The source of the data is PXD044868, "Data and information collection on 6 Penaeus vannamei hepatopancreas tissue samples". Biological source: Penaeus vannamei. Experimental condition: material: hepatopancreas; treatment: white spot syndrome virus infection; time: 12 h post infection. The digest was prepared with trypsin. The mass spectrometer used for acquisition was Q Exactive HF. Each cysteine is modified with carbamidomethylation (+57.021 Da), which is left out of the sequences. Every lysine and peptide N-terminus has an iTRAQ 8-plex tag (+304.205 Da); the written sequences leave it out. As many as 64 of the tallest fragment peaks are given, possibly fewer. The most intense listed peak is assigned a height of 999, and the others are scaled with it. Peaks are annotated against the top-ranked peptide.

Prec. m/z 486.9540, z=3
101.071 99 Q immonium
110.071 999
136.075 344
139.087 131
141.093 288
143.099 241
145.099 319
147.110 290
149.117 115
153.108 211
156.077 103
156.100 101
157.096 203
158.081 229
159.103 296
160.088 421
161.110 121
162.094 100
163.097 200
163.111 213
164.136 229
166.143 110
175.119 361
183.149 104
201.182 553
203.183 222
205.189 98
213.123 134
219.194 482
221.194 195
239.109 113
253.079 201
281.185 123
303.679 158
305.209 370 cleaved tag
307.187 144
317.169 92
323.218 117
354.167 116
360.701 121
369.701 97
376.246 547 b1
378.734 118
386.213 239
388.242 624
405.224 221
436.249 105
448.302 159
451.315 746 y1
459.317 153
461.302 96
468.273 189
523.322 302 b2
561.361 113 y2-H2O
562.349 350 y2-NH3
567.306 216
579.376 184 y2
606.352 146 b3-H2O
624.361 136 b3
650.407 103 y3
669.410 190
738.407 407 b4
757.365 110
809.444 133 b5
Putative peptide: AFTNAAQK
Est. probability: 99%
Mods: only the fixed ones
Elemental formula: C51[13C]14H107N17[15N]2O18
Calculated monoisotopic mass: 1457.8452 Da
Mass error: -3.4 ppm
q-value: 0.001
From protein: Ribosomal protein L3 (C7M84_022333, A0A3R7PW55)
Organism: Penaeus vannamei
Measured neutral mass: 1457.840 Da
Order not fixed by the main ion series: none